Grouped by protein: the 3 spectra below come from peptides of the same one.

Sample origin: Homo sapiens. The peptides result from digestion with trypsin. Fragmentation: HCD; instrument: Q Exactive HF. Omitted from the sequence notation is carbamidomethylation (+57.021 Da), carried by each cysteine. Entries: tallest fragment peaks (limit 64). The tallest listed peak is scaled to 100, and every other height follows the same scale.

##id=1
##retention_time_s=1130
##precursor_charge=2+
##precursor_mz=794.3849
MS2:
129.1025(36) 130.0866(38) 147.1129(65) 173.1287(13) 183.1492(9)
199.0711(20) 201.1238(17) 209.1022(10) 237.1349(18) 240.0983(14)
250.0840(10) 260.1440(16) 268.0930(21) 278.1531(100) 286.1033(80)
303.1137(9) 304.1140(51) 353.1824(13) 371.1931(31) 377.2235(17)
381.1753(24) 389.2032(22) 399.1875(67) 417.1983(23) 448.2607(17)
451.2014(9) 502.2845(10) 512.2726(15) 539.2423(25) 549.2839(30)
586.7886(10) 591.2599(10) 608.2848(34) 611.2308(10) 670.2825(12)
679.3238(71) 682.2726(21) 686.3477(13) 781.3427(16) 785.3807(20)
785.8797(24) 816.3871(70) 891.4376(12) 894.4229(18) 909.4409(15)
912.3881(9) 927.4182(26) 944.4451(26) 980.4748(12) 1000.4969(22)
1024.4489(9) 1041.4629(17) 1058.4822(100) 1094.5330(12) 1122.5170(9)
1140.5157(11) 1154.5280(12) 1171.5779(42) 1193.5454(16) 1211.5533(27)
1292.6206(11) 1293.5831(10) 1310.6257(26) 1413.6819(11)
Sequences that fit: {"ESSLLNQHACAVMK": "high, 99%"}
Identified fragments:
m/z 147.11: y1
m/z 278.15: y2
m/z 377.22: y3
m/z 448.26: y4
m/z 608.28: y5
m/z 679.32: y6
m/z 816.39: y7
m/z 944.45: y8
m/z 1058.48: y9
m/z 1171.58: y10
m/z 686.35: y12²⁺
m/z 304.11: b3
m/z 417.20: b4
m/z 909.44: b8
m/z 980.47: b9
m/z 1140.52: b10
m/z 1211.55: b11
m/z 1310.63: b12
m/z 129.10: y1-H2O
m/z 130.09: y1-NH3
m/z 260.14: y2-H2O
m/z 591.26: y5-NH3
m/z 927.42: y8-NH3
m/z 1041.46: y9-NH3
m/z 1154.53: y10-NH3
m/z 199.07: b2-H2O
m/z 286.10: b3-H2O
m/z 399.19: b4-H2O
m/z 512.27: b5-H2O
m/z 891.44: b8-H2O
m/z 1122.52: b10-H2O
m/z 1193.55: b11-H2O
m/z 1292.62: b12-H2O
m/z 1293.58: b12-NH3
m/z 389.20: a4
m/z 785.38: precursor-H2O²⁺
m/z 785.88: precursor-NH3²⁺
m/z 173.13: int. SL-CO
m/z 201.12: int. SL
m/z 209.10: int. HA
m/z 303.11: int. ACA

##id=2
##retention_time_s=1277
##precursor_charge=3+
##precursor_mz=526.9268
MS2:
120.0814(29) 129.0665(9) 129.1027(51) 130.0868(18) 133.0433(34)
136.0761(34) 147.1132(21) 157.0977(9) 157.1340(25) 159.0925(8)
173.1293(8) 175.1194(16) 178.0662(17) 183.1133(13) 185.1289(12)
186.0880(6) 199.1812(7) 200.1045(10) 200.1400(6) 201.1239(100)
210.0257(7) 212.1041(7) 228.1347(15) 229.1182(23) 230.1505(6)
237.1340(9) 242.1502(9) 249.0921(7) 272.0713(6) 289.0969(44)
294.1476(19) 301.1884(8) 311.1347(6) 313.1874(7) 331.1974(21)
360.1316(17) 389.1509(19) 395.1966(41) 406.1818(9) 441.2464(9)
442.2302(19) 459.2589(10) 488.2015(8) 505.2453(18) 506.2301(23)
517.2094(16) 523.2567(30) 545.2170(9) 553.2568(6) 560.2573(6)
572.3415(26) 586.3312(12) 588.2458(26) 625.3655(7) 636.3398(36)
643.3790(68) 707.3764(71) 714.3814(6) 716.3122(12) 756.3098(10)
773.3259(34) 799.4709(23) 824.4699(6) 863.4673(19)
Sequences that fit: {"DLCQAQGVALQTM[Oxidation]K": "high, 99%"}
Identified fragments:
m/z 147.11: y1
m/z 294.15: y2
m/z 395.20: y3
m/z 523.26: y4
m/z 636.34: y5
m/z 707.38: y6
m/z 863.47: y8
m/z 229.12: b2
m/z 389.15: b3
m/z 517.21: b4
m/z 588.25: b5
m/z 773.33: b7
m/z 129.10: y1-H2O
m/z 130.09: y1-NH3
m/z 230.15: y2-CH4SO
m/z 331.20: y3-CH4SO
m/z 459.26: y4-CH4SO
m/z 505.25: y4-H2O
m/z 506.23: y4-NH3
m/z 572.34: y5-CH4SO
m/z 643.38: y6-CH4SO
m/z 799.47: y8-CH4SO
m/z 201.12: a2
m/z 157.10: int. GV
m/z 157.13: int. AL-CO
m/z 185.13: int. AL
m/z 186.09: int. QG
m/z 200.10: int. QA
m/z 228.13: int. GVA
m/z 242.15: int. LQ
m/z 249.09: int. TM[Oxidation]
m/z 289.10: int. CQ
m/z 313.19: int. ALQ
m/z 360.13: int. CQA
m/z 133.04: imm(C(cam))

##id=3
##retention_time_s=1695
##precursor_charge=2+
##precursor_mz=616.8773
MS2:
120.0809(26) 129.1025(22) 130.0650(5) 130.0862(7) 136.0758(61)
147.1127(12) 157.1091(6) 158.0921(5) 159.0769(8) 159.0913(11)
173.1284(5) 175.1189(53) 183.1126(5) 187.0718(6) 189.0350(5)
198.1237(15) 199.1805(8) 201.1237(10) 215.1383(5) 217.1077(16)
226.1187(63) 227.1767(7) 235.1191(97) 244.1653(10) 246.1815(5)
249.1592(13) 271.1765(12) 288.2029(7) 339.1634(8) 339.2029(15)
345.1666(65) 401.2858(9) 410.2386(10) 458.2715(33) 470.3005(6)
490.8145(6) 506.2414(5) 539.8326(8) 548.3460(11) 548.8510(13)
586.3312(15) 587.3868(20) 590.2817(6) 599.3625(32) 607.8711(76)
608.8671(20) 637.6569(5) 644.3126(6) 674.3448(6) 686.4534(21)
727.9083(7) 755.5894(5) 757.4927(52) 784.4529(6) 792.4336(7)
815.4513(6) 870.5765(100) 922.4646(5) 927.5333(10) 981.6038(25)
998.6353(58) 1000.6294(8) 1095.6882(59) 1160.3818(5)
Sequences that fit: {"HPQLAVSVILR": "high, 99%"}
Identified fragments:
m/z 175.12: y1
m/z 288.20: y2
m/z 401.29: y3
m/z 587.39: y5
m/z 686.45: y6
m/z 757.49: y7
m/z 870.58: y8
m/z 998.64: y9
m/z 1095.69: y10
m/z 548.35: y10²⁺
m/z 235.12: b2
m/z 157.11: y1-H2O
m/z 158.09: y1-NH3
m/z 271.18: y2-NH3
m/z 981.60: y9-NH3
m/z 490.81: y9-H2O²⁺
m/z 539.83: y10-NH3²⁺
m/z 217.11: b2-H2O
m/z 345.17: b3-H2O
m/z 927.53: b9-H2O
m/z 607.87: precursor-H2O²⁺
m/z 198.12: int. PQ-CO
m/z 199.18: int. IL-CO
m/z 226.12: int. PQ
m/z 227.18: int. IL
m/z 339.20: int. PQL
m/z 410.24: int. PQLA
m/z 548.85: y10²⁺+i

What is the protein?
Alpha-fetoprotein (AFP, P02771).

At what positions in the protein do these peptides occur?
ESSLLNQHACAVMK (215-228), HPQLAVSVILR (362-372), DLCQAQGVALQTMK (536-549).

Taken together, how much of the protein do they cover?
39 of 609 residues, which is 6%.